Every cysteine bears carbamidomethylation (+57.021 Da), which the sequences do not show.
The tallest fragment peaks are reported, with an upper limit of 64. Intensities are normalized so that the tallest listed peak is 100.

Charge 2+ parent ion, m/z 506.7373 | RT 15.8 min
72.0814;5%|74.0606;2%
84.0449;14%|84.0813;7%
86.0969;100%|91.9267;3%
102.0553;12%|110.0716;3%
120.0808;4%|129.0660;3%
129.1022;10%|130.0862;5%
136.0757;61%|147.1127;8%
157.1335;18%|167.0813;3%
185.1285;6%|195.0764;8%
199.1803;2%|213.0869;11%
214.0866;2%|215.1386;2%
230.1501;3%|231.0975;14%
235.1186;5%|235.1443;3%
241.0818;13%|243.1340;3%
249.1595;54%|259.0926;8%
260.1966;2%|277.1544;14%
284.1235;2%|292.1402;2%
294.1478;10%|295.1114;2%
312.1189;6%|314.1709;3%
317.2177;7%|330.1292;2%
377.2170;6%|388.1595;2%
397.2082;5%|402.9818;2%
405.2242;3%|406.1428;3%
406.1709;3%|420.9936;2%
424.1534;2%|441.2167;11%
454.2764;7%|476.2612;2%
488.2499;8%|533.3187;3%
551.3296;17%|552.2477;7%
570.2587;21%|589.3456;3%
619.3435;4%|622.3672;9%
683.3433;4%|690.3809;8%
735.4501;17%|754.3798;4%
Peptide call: EEAIEFM(ox)K (confident)
PTMs: oxidation on M7; Calculated mass: 1011.4583 Da; Cleavages seen: 6 of 7; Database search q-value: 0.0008; Taxon: Methanothermobacter thermautotrophicus; Residues whose order the peaks leave open: none
Matched peaks: E-18 immonium at 84.0449 | K-17 immonium at 84.0813 | L/I immonium at 86.0969 | a1 at 102.0553 | F immonium at 120.0808 | y1-18 at 129.1022 | y1-17 at 130.0862 | y1 at 147.1127 | y2-64 at 230.1501 | a2 at 231.0975 | b2-18 at 241.0818 | b2 at 259.0926 | y2 at 294.1478 | b3-18 at 312.1189 | int(EAI) at 314.1709 | b3 at 330.1292 | y3-64 at 377.2170 | int(EFM(ox)-18) at 406.1428 | int(EFM(ox)) at 424.1534 | y3 at 441.2167 | y4-18 at 552.2477 | y4 at 570.2587 | y5-64 at 619.3435 | y5 at 683.3433 | y6-64 at 690.3809 | y6 at 754.3798
Likely co-fragmented peptide: YIIAPHGLK, charge 2, m/z 506.30; its peaks: y2 at 260.1966 | b2 at 277.1544 | y3 at 317.2177 | y4 at 454.2764 | y5 at 551.3296 | y6 at 622.3672 | y7 at 735.4501

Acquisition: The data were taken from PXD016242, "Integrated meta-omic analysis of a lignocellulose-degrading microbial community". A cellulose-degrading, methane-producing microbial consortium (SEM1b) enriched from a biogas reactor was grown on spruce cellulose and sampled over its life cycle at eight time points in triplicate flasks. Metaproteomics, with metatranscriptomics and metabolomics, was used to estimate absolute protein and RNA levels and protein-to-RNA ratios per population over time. Conditions of this sample: organism: SEM1b microbial consortium (Ruminiclostridium thermocellum, Coprothermobacter proteolyticus, Methanothermobacter thermautotrophicus and others); material: cells from culture; medium: spruce cellulose medium; time: 13 h. The proteins had been digested by trypsin. The fragmentation method was HCD, and the measurements were made on Q Exactive.